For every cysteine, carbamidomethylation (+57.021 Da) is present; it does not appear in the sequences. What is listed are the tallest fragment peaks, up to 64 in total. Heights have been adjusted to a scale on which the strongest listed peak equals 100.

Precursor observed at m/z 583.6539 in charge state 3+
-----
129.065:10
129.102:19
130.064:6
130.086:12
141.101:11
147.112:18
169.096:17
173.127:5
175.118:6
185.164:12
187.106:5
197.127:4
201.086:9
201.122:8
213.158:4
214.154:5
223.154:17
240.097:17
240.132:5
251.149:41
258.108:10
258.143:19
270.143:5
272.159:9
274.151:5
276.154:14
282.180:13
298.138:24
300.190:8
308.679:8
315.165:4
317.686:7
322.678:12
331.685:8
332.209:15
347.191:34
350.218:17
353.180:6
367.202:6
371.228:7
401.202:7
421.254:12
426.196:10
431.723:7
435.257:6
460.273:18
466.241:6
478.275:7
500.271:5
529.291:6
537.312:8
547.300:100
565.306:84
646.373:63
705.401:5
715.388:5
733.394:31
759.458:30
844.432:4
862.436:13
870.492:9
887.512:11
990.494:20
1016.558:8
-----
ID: HLVAGSPAEQIVSLAEK
Match probability: 99%
Other possibilities: none in contention
Elemental formula: C77H129N21O25
Calculated monoisotopic mass: 1747.9468 Da
Error: -4.0 ppm
Bond coverage: 15 of 16
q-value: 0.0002
Residues the ladder does not order: H1-L2
Assignments:
- internal AG, 129.065
- y(1)-H2O, 129.102
- y(1)-NH3, 130.086
- internal PA-CO, 141.101
- y(1), 147.112
- internal PA, 169.096
- internal SL-CO, 173.127
- internal LV-CO, 185.164
- internal VS, 187.106
- internal AE, 201.086
- internal SL, 201.122
- internal LV, 213.158
- a(2), 223.154
- internal EQ-H2O, 240.097
- b(2), 251.149
- internal EQ, 258.108
- y(2)-H2O, 258.143
- internal SLA, 272.159
- b(6)-H2O(2+), 274.151
- y(2), 276.154
- internal IVS-H2O, 282.180
- internal PAE, 298.138
- internal IVS, 300.190
- internal VAGS, 315.165
- b(7)-H2O(2+), 322.678
- b(7)(2+), 331.685
- b(3)-H2O, 332.209
- y(3), 347.191
- b(3), 350.218
- b(8)(2+), 367.202
- y(7)-H2O(2+), 371.228
- internal SLAE, 401.202
- b(4), 421.254
- internal PAEQ, 426.196
- b(9)(2+), 431.723
- y(8)-H2O(2+), 435.257
- y(4), 460.273
- b(5), 478.275
- y(9)-NH3(2+), 500.271
- y(5)-H2O, 529.291
- a(6), 537.312
- y(5), 547.300
- b(6), 565.306
- y(6), 646.373
- a(8), 705.401
- b(8)-H2O, 715.388
- b(8), 733.394
- y(7), 759.458
- b(9)-H2O, 844.432
- b(9), 862.436
- y(8)-NH3, 870.492
- y(8), 887.512
- b(10), 990.494
- y(9), 1016.558

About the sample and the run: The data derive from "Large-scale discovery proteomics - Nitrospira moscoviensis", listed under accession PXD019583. The analysed material came from Nitrospira moscoviensis. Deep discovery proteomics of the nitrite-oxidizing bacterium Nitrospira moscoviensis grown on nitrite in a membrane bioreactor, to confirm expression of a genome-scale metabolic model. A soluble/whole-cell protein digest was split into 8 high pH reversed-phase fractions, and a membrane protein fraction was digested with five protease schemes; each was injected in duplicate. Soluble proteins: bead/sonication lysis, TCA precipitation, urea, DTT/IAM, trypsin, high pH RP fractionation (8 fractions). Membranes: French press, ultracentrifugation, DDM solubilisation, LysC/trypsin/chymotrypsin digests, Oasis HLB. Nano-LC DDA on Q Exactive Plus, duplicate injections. Conditions of this sample: run type: fraction series; strain: M-1; genome: NZ_CP011801.1; material: cells; medium: NOB mineral salts medium with nitrite; setting: membrane bioreactor, steady state; extract: soluble protein fraction, high pH reversed-phase fractionated; fraction: high pH fraction 5. The protease used was trypsin.